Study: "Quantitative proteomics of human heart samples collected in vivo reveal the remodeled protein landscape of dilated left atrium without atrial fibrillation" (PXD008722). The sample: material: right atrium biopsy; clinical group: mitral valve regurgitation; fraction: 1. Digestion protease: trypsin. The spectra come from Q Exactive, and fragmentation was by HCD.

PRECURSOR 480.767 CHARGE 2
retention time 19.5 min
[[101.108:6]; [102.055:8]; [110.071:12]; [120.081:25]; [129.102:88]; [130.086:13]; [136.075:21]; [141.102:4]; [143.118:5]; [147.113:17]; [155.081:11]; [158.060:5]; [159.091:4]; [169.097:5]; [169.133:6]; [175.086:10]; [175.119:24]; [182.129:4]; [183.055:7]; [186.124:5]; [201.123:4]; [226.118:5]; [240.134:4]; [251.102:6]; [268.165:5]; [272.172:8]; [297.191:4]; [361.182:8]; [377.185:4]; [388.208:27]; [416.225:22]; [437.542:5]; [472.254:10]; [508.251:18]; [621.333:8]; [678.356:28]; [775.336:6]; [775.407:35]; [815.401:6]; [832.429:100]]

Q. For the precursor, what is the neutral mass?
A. 959.519 Da. Working: subtract the proton mass 1.00728 from the m/z, then multiply by 2.

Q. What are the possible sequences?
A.
* KGPGLFGER [very high]

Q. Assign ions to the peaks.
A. 832.429 -> y8; 775.407 -> y7; 678.356 -> y6; 388.208 -> y7^2+; 120.081 -> Imm-F; 175.119 -> y1; 508.251 -> y4; 155.081 -> internal-GP; 472.254 -> p-17^2+; 102.055 -> Imm-E; 621.333 -> y5; 361.182 -> y3; 101.108 -> a1; 815.401 -> y8-17; 186.124 -> b2; 169.097 -> b2-17; 268.165 -> internal-PGL

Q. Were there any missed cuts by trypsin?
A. The missed-cleavage count is 1, with no cut after K1.

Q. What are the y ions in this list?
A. y1, y3, y4, y5, y6, y7 and y8.